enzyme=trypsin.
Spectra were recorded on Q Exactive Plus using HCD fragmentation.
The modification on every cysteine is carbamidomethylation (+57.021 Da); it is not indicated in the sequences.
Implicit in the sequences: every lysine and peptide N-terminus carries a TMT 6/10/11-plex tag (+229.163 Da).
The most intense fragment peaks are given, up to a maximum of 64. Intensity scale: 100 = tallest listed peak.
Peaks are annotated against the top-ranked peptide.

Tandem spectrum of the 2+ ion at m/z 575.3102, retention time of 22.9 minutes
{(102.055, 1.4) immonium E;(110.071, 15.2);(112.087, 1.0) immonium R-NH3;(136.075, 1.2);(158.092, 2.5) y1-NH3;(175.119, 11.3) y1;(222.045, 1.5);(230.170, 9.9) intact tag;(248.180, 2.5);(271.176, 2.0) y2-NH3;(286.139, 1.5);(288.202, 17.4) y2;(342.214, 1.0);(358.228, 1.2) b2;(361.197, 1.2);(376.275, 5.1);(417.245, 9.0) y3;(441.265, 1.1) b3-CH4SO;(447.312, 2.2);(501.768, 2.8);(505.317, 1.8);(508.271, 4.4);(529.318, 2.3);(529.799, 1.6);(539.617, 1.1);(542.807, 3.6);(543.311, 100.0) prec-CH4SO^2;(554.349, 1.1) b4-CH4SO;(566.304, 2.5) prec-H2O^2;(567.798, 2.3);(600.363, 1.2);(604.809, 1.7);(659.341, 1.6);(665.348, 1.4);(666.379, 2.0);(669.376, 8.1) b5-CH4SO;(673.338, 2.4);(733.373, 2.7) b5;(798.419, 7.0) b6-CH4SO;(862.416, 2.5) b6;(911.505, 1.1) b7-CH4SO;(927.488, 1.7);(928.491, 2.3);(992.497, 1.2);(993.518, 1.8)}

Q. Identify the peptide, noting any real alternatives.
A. GAM[Oxidation]LDELR (very high, 99%)

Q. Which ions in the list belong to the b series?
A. b2, b5 and b6.